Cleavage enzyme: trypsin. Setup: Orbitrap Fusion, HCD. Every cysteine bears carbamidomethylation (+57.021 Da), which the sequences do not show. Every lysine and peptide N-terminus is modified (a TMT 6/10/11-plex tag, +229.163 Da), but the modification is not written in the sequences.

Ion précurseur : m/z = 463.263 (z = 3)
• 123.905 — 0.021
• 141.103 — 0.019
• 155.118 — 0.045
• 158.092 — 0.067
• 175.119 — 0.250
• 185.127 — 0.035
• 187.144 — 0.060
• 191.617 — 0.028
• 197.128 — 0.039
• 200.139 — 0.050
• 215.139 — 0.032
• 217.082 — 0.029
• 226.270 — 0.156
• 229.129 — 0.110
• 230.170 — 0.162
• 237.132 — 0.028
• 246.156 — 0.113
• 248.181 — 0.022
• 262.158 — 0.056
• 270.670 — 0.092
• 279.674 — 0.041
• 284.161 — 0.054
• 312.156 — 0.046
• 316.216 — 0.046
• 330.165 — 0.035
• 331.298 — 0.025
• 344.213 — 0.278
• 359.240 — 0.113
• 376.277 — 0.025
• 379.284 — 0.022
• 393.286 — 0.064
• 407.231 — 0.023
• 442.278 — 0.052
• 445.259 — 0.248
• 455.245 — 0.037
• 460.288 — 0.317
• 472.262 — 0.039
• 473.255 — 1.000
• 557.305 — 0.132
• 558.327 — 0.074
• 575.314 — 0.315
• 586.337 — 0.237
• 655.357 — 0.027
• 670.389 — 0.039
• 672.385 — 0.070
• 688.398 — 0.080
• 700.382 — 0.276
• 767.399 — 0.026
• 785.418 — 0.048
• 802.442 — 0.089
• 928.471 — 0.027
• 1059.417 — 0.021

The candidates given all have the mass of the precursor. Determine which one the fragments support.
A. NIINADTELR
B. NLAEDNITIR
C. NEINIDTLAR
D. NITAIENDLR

Choice C (NEINIDTLAR).

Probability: 0.99
Labelled peaks: 158.092 is y(1)-NH3; 175.119 is y(1); 185.127 is LA internal; 187.144 is TL-CO internal; 197.128 is TL-H2O internal; 215.139 is TL internal; 217.082 is DT internal; 229.129 is y(2)-NH3; 230.170 is intact tag; 246.156 is y(2); 312.156 is IDT-H2O internal; 316.216 is a(1); 330.165 is IDT internal; 344.213 is b(1); 359.240 is y(3); 442.278 is y(4)-H2O; 445.259 is a(2); 455.245 is b(2)-H2O; 460.288 is y(4); 473.255 is b(2); 557.305 is y(5)-H2O; 575.314 is y(5); 586.337 is b(3); 670.389 is y(6)-H2O; 672.385 is a(4); 688.398 is y(6); 700.382 is b(4); 785.418 is y(7)-NH3; 802.442 is y(7)